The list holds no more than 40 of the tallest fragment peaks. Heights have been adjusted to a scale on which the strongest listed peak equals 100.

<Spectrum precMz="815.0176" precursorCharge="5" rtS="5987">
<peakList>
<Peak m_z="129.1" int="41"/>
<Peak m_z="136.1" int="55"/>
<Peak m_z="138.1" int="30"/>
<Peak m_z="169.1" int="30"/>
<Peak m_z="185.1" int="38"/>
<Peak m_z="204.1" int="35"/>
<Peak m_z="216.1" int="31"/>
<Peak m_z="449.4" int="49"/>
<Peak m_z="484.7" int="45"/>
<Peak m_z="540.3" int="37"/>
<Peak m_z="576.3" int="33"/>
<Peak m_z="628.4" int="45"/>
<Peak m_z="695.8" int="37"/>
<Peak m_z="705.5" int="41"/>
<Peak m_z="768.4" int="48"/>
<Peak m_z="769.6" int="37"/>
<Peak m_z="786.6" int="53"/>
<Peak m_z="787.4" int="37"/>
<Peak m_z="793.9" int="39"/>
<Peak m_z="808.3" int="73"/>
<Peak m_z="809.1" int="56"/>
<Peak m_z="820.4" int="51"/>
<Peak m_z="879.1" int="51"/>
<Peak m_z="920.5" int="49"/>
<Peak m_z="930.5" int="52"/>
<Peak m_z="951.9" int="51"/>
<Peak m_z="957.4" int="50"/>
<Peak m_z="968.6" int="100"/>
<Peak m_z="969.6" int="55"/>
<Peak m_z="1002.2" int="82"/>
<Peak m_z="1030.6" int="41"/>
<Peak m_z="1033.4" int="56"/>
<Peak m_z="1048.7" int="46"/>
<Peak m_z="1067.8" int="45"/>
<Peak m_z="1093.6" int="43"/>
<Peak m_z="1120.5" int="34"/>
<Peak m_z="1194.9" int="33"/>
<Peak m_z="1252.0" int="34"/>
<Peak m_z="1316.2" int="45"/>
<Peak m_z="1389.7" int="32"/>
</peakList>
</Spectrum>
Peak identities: 576.3 (y5); 705.5 (y6); 1048.7 (y9); 1252.0 (y21++); 930.5 (y24+++); 1002.2 (y26+++); 768.4 (b7); 449.4 (b8++); 968.6 (b9); 1067.8 (b10); 1389.7 (y12 or b25++); 969.6 (b9 iso1)
Proposed peptide: QRALALDEAVSQSAQITEFHDKIEPMLETLENLSSR picked at isotope +1 (good, 90%)
Matched intensity: 34%
From protein: Microtubule-actin crosslinking factor 1 (Macf1, A0A0A0MQH5)
Position in protein: 132-167
Protein's organism: Mus musculus
Observed mass: 4070.052 Da (M+1 peak)
Order not fixed by the main ion series: Q1-D7, S11-Q12, S13-Q15, I16-L27, E28-L30, N32-R36

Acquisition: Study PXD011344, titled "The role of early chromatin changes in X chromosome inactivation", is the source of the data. Biological source: Mus musculus. Recorded for this sample: strain: TX1072 female embryonic stem cell line or derived clone; material: embryonic stem cell nuclear extract; extract: anti-FLAG immunoprecipitation, on-bead digest. The proteins were cleaved with trypsin. Recorded with HCD fragmentation (instrument: Orbitrap Fusion). Fragment masses are of low resolution, good to about 0.5 m/z.